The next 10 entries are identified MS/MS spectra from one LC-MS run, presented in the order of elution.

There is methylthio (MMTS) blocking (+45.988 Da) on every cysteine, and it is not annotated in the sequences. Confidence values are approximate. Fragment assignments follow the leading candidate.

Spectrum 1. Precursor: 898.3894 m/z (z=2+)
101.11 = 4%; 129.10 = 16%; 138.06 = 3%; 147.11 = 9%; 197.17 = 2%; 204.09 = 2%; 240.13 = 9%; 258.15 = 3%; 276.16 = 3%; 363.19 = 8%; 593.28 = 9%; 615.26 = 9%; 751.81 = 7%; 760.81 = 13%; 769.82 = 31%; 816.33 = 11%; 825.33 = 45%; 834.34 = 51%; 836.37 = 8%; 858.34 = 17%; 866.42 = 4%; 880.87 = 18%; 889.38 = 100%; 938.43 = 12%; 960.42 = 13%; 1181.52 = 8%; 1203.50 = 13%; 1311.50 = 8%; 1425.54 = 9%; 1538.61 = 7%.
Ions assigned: 147.11 y(1) +K; 276.16 y(2) +E; 363.19 y(3) +S; 593.28 y(5) +ET; 858.34 y(8) +GAD[Cation:Na]; 1311.50 y(12); 1425.54 y(13) +N; 769.82 y(14)^2+ +L; 834.34 y(15)^2+ +E; 258.15 b(2) +KE; 938.43 b(8); 1203.50 b(11) +GAD[Cation:Na]; 760.81 b(14)^2+ +ETS; 825.33 b(15)^2+ +E; 129.10 y(1)-H2O; 240.13 b(2)-H2O; 751.81 b(14)-H2O^2+; 816.33 b(15)-H2O^2+; 101.11 a(1); 889.38 precursor-H2O^2+
Leading candidate: KELNSNHDGADETSEK with a sodium ion in place of a proton (+21.982 Da); the site is not settled 0.90
Observed mass: 1794.764 Da

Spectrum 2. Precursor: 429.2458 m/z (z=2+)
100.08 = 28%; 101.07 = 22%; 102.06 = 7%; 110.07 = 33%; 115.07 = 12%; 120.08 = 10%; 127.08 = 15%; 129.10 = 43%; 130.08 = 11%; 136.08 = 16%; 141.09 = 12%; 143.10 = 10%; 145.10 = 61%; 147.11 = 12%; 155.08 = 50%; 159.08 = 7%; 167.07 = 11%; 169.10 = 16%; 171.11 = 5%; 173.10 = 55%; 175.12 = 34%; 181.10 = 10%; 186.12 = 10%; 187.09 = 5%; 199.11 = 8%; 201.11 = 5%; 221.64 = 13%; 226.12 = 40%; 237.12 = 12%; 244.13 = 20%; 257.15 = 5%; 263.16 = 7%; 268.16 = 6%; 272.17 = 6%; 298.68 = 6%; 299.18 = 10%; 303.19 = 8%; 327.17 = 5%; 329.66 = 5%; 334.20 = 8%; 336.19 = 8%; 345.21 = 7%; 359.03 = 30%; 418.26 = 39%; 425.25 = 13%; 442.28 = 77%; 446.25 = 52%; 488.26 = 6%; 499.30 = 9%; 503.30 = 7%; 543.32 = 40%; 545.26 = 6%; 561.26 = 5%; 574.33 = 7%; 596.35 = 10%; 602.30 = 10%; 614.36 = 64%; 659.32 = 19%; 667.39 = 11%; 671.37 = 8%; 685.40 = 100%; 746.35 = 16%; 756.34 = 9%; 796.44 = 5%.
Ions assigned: 175.12 y(1) +R; 442.28 y(4) +PAV; 221.64 y(4)^2+; 543.32 y(5) +T; 272.17 y(5)^2+; 614.36 y(6) +A; 685.40 y(7) +A; 244.13 b(3) +ATA; 425.25 y(4)-NH3; 263.16 y(5)-H2O^2+; 596.35 y(6)-H2O; 298.68 y(6)-H2O^2+; 667.39 y(7)-H2O; 334.20 y(7)-H2O^2+; 155.08 b(2)-H2O; 226.12 b(3)-H2O; 145.10 a(2); 171.11 AV internal
Leading candidate: ATAATPAVR 0.99
Modifications: none
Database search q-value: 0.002
Observed mass: 856.477 Da
Specificity: one end was not made by the enzyme
Order not fixed by the main ion series: A1-T2, P6-V8

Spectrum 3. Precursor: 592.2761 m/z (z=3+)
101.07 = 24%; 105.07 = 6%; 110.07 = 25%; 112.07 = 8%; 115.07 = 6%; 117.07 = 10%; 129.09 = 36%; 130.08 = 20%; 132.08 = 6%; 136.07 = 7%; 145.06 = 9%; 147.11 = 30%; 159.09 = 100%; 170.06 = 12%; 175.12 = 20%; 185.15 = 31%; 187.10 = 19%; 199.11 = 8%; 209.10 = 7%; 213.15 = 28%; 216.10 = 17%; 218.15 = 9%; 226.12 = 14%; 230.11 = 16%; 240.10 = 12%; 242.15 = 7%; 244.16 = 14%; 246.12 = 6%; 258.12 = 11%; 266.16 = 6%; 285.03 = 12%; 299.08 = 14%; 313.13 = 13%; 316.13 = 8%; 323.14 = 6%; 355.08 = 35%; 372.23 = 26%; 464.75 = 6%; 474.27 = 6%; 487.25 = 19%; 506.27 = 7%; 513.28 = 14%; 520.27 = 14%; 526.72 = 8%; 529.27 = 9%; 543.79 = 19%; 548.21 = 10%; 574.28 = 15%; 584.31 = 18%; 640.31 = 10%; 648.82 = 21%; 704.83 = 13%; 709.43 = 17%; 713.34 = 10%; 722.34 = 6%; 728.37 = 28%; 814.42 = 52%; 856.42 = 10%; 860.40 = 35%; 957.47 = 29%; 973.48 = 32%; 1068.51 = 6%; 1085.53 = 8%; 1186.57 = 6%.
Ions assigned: 513.28 y(4); 728.37 y(6) +SQ; 856.42 y(7) +Q; 957.47 y(8) +T; 1085.53 y(9) +Q; 1186.57 y(10) +T; 722.34 y(12)^2+ +EQ; 145.06 b(2) +GS; 1068.51 y(9)-NH3; 648.82 y(11)-H2O^2+; 713.34 y(12)-H2O^2+; 313.13 b(3)-H2O; 110.07 immonium H; 159.09 immonium W
Leading candidate: GSWEQTQTQSQTQHK as its M+1 isotope 0.99
Modifications: none
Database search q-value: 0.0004
Protein's organism: Gallus gallus
Observed mass: 1773.806 Da (M+1 peak)
Order not fixed by the main ion series: G1-S2, E4-Q5, S10-Q11, T12-K15

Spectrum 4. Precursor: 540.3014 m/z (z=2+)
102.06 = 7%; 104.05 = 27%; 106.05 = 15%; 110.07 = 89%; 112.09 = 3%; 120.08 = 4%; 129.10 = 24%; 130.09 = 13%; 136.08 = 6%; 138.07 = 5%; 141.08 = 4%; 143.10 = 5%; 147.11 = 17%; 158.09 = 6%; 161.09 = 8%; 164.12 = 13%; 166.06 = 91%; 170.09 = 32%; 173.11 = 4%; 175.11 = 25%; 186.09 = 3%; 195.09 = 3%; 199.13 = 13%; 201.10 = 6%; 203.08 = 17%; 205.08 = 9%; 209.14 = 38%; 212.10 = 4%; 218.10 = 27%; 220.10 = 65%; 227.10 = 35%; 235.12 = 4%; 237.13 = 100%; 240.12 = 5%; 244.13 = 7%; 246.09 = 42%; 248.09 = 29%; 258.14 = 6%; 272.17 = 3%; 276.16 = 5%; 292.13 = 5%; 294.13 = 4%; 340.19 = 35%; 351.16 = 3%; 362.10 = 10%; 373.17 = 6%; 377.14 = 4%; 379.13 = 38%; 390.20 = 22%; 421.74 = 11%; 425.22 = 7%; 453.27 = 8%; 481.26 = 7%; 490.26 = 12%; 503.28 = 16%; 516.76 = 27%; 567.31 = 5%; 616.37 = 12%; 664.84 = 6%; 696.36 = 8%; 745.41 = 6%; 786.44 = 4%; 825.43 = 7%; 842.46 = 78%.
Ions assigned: 147.11 y(1) +K; 276.16 y(2) +E; 390.20 y(3) +N; 503.28 y(4) +I; 616.37 y(5) +I; 745.41 y(6) +E; 842.46 y(7) +P; 421.74 y(7)^2+; 490.26 y(8)^2+ +H; 237.13 b(2) +VH; 130.09 y(1)-NH3; 258.14 y(2)-H2O; 373.17 y(3)-NH3; 825.43 y(7)-NH3; 481.26 y(8)-H2O^2+; 209.14 a(2); 340.19 PEI internal; 453.27 PEII internal; 567.31 PEIIN internal; 696.36 PEIINE internal; 102.06 immonium E; 110.07 immonium H
Leading candidate: VHPEIINEK as its M+1 isotope 0.99
Modifications: none
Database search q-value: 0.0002
Protein's organism: Gallus gallus
Observed mass: 1078.588 Da (M+1 peak)
Order not fixed by the main ion series: none

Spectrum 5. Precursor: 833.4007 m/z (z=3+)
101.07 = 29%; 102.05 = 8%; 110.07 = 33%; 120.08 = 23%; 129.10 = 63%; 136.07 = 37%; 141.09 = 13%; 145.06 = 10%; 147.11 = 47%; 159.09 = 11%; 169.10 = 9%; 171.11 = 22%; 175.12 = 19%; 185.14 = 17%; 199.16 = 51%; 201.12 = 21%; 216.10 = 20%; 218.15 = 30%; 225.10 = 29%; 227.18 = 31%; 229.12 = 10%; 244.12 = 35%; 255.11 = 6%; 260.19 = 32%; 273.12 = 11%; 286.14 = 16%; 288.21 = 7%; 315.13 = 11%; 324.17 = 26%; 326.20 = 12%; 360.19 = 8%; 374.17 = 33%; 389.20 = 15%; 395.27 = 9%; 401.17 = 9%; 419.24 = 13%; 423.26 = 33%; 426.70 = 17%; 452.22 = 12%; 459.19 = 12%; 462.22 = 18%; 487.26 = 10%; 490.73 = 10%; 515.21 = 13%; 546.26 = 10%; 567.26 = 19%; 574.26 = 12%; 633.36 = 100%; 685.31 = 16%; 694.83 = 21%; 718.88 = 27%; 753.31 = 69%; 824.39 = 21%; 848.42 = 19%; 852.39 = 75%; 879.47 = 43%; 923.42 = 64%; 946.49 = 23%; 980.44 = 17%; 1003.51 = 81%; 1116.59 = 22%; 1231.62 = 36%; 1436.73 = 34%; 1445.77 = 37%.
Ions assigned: 147.11 y(1) +K; 260.19 y(2) +L; 633.36 y(5) +PFE; 946.49 y(8) +DPT; 1003.51 y(9) +G; 1116.59 y(10) +L; 1231.62 y(11) +D; 225.10 b(2) +SH; 324.17 b(3) +V; 452.22 b(4) +Q; 567.26 b(5) +D; 753.31 b(7) +GE; 852.39 b(8) +V; 426.70 b(8)^2+; 923.42 b(9) +A; 462.22 b(9)^2+; 980.44 b(10) +G; 490.73 b(10)^2+; 824.39 a(8); 145.06 GS internal; 171.11 VA internal; 201.12 EV-CO internal; 229.12 EV internal; 255.11 GSQ-H2O internal; 273.12 GSQ internal; 286.14 GEV internal; 315.13 QAD internal; 374.17 PFE internal; 401.17 DGEV internal; 487.26 PFEL internal; 101.07 immonium Q; 110.07 immonium H; 120.08 immonium F
Leading candidate: SHVQDGEVAGSQADLGDPTPFELK as its M+1 isotope 0.99
Modifications: none
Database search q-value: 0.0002
Protein's organism: Gallus gallus
Observed mass: 2497.180 Da (M+1 peak)
Order not fixed by the main ion series: S1-H2, G6-E7, S11-A13, D17-T19, P20-E22

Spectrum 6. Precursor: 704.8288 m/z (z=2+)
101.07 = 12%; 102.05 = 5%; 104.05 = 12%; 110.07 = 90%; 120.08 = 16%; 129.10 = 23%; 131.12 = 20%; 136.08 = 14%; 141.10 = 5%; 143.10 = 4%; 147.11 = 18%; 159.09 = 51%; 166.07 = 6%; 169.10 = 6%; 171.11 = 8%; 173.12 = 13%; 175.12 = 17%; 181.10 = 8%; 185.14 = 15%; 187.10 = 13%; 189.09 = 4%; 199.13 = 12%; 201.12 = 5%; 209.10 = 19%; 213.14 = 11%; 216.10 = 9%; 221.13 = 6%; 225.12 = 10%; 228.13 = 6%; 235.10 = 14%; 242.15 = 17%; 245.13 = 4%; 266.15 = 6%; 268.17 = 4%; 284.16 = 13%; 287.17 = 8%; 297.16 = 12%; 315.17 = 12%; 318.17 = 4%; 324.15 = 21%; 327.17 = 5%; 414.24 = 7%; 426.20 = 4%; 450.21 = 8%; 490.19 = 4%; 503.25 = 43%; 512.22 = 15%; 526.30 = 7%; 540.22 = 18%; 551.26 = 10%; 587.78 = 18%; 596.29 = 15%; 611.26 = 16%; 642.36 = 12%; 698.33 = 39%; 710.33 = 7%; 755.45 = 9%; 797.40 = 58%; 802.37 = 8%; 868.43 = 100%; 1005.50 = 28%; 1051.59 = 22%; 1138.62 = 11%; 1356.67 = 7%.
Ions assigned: 175.12 y(1) +R; 450.21 y(4) +GMS; 551.26 y(5) +T; 698.33 y(6) +F; 797.40 y(7) +V; 868.43 y(8) +A; 1005.50 y(9) +H; 503.25 y(9)^2+; 596.29 y(10)^2+ +W; 540.22 b(4); 611.26 b(5) +A; 710.33 b(6) +V; 245.13 y(2)-NH3; 587.78 y(10)-NH3^2+; 189.09 a(2); 512.22 a(4); 171.11 AV internal; 209.10 HA internal; 324.15 WH internal; 104.05 immonium M; 110.07 immonium H; 120.08 immonium F; 159.09 immonium W
Leading candidate: TDWHAVFTGMSR as its M+1 isotope 0.99
Modifications: none
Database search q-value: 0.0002
Protein's organism: Gallus gallus
Observed mass: 1407.643 Da (M+1 peak)
Order not fixed by the main ion series: T1-D2, G9-S11

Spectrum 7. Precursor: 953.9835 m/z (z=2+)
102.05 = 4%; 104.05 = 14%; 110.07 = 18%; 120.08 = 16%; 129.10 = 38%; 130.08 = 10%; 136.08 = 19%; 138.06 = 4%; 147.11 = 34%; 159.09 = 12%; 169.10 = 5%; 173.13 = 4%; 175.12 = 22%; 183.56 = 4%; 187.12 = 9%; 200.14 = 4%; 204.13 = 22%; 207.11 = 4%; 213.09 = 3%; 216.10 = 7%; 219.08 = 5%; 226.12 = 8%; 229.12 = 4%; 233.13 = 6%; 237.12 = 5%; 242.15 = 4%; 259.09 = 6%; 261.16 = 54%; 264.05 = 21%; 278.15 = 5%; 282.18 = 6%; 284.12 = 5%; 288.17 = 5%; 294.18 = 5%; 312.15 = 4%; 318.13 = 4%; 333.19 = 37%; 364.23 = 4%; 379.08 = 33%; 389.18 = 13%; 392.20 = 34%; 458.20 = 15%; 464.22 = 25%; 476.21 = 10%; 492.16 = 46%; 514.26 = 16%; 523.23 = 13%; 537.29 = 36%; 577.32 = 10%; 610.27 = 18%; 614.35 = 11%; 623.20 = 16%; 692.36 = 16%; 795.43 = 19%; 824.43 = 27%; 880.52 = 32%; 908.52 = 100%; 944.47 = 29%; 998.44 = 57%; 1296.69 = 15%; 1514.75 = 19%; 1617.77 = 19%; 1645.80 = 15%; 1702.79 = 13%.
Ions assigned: 147.11 y(1) +K; 204.13 y(2) +G; 261.16 y(3) +G; 392.20 y(4) +M; 523.23 y(5) +M; 610.27 y(6) +S; 998.44 y(9) +PYQ; 824.43 y(15)^2+; 259.09 b(2) +EE; 514.26 b(4) +VR; 795.43 b(7) +PAL; 908.52 b(8) +I; 1296.69 b(11) +PYQ; 692.36 b(12)^2+ +S; 1514.75 b(13) +M; 1645.80 b(14) +M; 129.10 y(1)-H2O; 880.52 a(8); 944.47 precursor-H2O^2+; 169.10 PA internal; 216.10 QS internal; 219.08 SM internal; 229.12 EV internal; 282.18 PAL internal; 389.18 PYQ internal; 476.21 PYQS internal; 104.05 immonium M; 136.08 immonium Y
Leading candidate: EEVRPALIPYQSMMGGK as its M+1 isotope 0.99
Modifications: none
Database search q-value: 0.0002
Protein's organism: Gallus gallus
Observed mass: 1905.952 Da (M+1 peak)
Order not fixed by the main ion series: V3-R4, P5-L7, P9-Q11

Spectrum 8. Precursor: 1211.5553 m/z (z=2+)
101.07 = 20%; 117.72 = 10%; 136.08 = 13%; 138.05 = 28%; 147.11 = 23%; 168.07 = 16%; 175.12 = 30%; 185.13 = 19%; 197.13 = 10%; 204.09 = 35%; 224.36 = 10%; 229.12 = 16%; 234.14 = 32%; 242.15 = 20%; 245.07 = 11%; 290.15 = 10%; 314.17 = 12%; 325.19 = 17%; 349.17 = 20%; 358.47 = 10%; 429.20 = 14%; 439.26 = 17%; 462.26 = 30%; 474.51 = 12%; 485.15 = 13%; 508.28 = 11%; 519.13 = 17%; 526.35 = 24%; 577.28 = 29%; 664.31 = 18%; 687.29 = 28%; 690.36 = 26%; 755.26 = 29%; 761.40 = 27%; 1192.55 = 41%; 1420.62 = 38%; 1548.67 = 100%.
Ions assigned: 147.11 y(1) +K; 234.14 y(2) +S; 349.17 y(3) +D; 462.26 y(4) +L; 577.28 y(5) +D; 690.36 y(6) +L; 761.40 y(7) +A; 185.13 b(2) +LA; 314.17 b(3) +E; 687.29 b(6) +EED; 229.12 LD internal; 242.15 ALG internal; 429.20 EDAL internal; 101.07 immonium Q
Leading candidate: LAEEEDALGAAQSEEDALDLDSK as its M+3 isotope 0.98
Modifications: none
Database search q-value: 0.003
Observed mass: 2421.096 Da (M+3 peak)
Order not fixed by the main ion series: L1-A2, E4-D6, A7-D16

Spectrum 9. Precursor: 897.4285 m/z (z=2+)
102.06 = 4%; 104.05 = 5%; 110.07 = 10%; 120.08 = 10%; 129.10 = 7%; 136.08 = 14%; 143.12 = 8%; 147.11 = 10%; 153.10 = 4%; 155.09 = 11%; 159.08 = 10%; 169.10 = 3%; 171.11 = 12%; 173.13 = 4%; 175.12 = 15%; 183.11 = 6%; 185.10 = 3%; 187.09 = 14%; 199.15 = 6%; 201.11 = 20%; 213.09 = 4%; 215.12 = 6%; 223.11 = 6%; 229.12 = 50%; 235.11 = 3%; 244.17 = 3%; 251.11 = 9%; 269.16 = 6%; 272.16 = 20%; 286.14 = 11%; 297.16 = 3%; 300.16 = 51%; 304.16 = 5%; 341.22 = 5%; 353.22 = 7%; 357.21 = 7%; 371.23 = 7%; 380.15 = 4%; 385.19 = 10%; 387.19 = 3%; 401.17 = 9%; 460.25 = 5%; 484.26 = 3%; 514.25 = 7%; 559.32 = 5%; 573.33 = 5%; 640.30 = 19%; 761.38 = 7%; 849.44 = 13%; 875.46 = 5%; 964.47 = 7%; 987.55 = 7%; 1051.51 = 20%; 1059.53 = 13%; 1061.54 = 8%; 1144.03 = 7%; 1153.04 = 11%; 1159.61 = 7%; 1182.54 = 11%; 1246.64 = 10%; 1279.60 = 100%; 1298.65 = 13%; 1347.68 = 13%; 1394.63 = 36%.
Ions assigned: 175.12 y(1) +R; 304.16 y(2) +E; 460.25 y(4) +GV; 573.33 y(5) +L; 849.44 y(7) +EF; 964.47 y(8) +D; 1051.51 y(9) +S; 1182.54 y(10) +M; 1279.60 y(11) +P; 640.30 y(11)^2+; 1394.63 y(12) +D; 229.12 b(2) +ID; 300.16 b(3) +A; 514.25 b(5) +VD; 272.16 a(3); 143.12 AV-CO internal; 171.11 AV internal; 213.09 DP internal; 286.14 DAV internal; 401.17 DAVD internal; 102.06 immonium E; 104.05 immonium M; 120.08 immonium F
Leading candidate: IDAVDPMSDEFLGVER as its M+1 isotope 0.99
Modifications: none
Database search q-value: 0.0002
Protein's organism: Gallus gallus
Observed mass: 1792.842 Da (M+1 peak)
Order not fixed by the main ion series: I1-D2, E10-F11, G13-V14

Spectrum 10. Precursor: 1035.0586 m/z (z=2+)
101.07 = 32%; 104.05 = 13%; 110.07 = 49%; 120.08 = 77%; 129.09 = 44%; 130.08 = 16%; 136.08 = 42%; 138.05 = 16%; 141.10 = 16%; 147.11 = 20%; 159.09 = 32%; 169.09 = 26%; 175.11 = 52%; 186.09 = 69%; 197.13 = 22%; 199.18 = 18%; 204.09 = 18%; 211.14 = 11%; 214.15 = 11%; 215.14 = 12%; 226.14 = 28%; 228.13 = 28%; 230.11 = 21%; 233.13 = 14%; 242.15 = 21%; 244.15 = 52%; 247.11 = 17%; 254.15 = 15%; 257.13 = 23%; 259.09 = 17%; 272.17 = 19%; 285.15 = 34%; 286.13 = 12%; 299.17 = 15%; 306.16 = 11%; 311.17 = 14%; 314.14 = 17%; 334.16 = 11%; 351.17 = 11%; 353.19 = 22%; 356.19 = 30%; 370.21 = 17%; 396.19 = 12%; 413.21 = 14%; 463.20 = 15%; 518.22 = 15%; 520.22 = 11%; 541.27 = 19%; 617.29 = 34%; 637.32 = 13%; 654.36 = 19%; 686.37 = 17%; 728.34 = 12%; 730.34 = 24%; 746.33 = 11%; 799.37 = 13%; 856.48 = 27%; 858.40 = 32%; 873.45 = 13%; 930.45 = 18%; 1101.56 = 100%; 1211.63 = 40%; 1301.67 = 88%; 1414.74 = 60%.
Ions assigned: 147.11 y(1) +K; 873.45 y(7); 1101.56 y(9) +PM; 1301.67 y(11) +SL; 1414.74 y(12) +I; 186.09 b(2) +GQ; 285.15 b(3) +V; 413.21 b(4) +Q; 541.27 b(5) +Q; 654.36 b(6) +L; 396.19 b(4)-NH3; 637.32 b(6)-NH3; 356.19 QVQ internal; 370.21 QQL internal; 730.34 PMWMAL internal; 101.07 immonium Q; 104.05 immonium M; 159.09 immonium W
Leading candidate: GQVQQLISLPMWMALQPK as its M+1 isotope 0.99
Modifications: none
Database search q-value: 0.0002
Protein's organism: Gallus gallus
Observed mass: 2068.103 Da (M+1 peak)
Order not fixed by the main ion series: G1-Q2, S8-L9, P10-M11, W12-P17

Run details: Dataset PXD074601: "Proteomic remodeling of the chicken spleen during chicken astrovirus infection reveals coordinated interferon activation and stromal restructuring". The sample derives from Gallus gallus. Spleen homogenized in SDS buffer, FASP digestion with trypsin/LysC after TCEP reduction and MMTS alkylation; nanoAcquity UPLC RP-18 160 min gradient, Q Exactive, data-dependent top-12 MS/MS, label-free quantification. Experimental condition: strain: specific-pathogen-free White Leghorn; material: spleen; time: 4 days post-infection. Digested with trypsin. Spectrometer: Q Exactive.